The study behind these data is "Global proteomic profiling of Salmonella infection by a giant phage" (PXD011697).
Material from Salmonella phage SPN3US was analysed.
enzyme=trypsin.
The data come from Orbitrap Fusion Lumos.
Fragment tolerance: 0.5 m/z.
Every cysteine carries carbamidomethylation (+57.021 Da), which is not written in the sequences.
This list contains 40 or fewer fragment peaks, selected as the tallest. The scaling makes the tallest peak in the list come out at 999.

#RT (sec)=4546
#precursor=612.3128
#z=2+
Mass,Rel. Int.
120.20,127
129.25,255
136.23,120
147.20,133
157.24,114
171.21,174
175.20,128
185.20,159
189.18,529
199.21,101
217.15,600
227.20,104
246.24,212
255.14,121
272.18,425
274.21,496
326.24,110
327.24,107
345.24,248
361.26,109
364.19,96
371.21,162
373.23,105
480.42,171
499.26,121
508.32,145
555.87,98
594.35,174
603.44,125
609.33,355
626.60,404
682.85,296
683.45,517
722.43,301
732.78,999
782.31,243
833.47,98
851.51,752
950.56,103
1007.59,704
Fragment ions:
147.20  y1
246.24  y2
361.26  y3
508.32  y4
609.33  y5
722.43  y6
851.51  y7
950.56  y8
1007.59  y9
217.15  b2
274.21  b3
373.23  b4
129.25  y1-H2O
833.47  y7-H2O
199.21  b2-H2O
189.18  a2
345.24  a4
603.44  parent-H2O++
120.20  immonium F
Candidate: SEGVEITFDVK
Conf.: secure, 99%
Modifications: none
Elemental formula: C54H86N12O20
Theoretical neutral mass: 1222.6081 Da
Mass error: +2.4 ppm
Matched intensity: 53%
Cleavages seen: 9 of 10
Measured neutral mass: 1222.611 Da
Residues the ladder does not order: S1-E2